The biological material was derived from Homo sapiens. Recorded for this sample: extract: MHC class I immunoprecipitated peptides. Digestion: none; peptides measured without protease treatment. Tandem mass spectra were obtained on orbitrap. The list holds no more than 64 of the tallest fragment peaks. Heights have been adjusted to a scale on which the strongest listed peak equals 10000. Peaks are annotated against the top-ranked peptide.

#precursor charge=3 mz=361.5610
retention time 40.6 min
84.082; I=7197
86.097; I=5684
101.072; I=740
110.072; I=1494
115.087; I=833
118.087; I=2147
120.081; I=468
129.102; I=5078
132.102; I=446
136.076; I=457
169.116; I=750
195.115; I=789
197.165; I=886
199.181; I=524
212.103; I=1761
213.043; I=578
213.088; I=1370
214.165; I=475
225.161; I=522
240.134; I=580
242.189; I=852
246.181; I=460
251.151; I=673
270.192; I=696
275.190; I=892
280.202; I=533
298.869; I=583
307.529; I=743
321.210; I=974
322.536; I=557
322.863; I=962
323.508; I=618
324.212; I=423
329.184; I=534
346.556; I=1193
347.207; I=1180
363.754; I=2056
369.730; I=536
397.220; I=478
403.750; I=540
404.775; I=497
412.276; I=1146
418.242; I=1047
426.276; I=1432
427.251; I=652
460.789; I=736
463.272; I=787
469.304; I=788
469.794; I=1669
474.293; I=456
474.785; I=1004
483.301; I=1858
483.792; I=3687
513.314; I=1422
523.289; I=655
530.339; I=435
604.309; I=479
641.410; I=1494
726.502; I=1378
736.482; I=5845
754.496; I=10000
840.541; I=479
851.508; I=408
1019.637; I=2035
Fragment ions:
118.087 y1
329.184 y3
270.192 b2
513.314 b4
641.410 b5
321.210 b5(2+)
754.496 b6
426.276 b7(2+)
483.301 b8(2+)
736.482 b6-H2O
474.293 b8-H2O(2+)
474.785 b8-NH3(2+)
726.502 a6
84.082 immonium K-NH3
86.097 immonium L/I
Sequence: RLKDKIPNV
Chance of being right: 99%
Mass error: +0.4 ppm
Matched intensity: 48%
Residues whose order the peaks leave open: R1-L2, K3-D4